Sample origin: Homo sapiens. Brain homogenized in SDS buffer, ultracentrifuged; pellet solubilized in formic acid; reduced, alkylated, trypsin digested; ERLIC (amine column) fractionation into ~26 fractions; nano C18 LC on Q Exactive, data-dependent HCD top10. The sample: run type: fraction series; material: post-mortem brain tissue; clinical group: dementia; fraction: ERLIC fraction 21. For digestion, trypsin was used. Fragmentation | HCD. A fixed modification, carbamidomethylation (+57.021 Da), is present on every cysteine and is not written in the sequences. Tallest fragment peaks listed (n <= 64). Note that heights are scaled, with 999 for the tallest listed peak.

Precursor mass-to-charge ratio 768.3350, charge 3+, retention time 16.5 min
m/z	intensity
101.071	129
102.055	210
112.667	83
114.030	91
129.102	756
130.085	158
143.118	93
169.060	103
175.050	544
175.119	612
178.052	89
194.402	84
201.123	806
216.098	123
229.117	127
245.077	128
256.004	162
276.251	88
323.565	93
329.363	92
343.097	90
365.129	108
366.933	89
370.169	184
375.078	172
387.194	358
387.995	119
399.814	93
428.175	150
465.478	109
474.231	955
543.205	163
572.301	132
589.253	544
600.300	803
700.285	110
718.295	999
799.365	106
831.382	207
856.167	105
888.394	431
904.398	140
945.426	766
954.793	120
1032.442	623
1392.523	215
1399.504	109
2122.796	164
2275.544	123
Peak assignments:
175.119	y1
387.194	y3
474.231	y4
589.253	y5
718.295	y6
831.382	y7
888.394	y8
945.426	y9
1032.442	y10
229.117	b2
600.300	b6
370.169	y3-NH3
700.285	y6-H2O
201.123	a2
572.301	a6
216.098	int. SQ
245.077	int. DE
428.175	int. PSQD
543.205	int. PSQDD
101.071	imm. Q
102.055	imm. E
Top hit: DLN[Deamidated]KGAPSQDDESGGIEDSPDR (confidence 0.98)
Molecular formula: C91H143N27O43 | Backbone bonds with an ion: 11 of 21 | Protein match: Band 4.1-like protein 1 (EPB41L1, Q9H4G0) | Observed mass: 2301.983 Da | Residues the ladder does not order: D1-L2, N3-A6, P7-E12, P20-D21